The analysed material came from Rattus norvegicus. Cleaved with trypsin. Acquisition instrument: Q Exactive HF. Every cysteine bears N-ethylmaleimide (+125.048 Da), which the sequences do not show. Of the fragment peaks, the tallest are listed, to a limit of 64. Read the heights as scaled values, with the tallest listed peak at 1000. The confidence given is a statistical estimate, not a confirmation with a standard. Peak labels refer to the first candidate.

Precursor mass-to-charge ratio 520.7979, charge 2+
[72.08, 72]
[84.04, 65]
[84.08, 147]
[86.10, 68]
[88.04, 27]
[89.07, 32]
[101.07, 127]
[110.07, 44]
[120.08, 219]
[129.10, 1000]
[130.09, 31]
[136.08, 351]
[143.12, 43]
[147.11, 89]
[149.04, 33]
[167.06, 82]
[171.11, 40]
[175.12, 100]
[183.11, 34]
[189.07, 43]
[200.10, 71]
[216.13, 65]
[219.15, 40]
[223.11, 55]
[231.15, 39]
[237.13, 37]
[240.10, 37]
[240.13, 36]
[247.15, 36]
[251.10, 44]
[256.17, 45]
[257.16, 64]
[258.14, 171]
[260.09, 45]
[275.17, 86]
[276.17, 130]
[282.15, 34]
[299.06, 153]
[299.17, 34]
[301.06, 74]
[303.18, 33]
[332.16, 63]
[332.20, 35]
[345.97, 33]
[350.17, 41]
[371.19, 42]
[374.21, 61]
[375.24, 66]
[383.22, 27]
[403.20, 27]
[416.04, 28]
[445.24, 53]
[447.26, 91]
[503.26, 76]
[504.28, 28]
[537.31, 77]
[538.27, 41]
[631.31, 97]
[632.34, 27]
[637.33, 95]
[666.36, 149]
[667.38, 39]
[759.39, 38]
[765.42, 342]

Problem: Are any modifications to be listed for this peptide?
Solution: No, none to report.

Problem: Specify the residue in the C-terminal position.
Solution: It is lysine (K).

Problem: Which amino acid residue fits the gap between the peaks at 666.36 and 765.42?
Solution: The two peaks differ by 99.06; this matches valine (V), residue mass 99.07.

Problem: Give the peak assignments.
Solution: V immonium = 72.08 | E-H2O immonium = 84.04 | K-NH3 immonium = 84.08 | F immonium = 120.08 | y1-H2O = 129.10 | y1-NH3 = 130.09 | y1 = 147.11 | b2 = 276.17 | y6-H2O(2+) = 374.21 | y7(2+) = 447.26 | b4 = 504.28 | y4 = 537.31 | y5 = 666.36 | y6 = 765.42

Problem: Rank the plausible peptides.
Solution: FKVESFRK
Confidence: very high

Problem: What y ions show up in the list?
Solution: y1, y4, y5, y6 and y7.

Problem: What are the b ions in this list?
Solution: b2 and b4.

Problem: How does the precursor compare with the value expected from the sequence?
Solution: Calculation gives m/z 520.7980, hence an error of -0.2 ppm.

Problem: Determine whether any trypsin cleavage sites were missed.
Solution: The peptide has 2, after K2 and R7.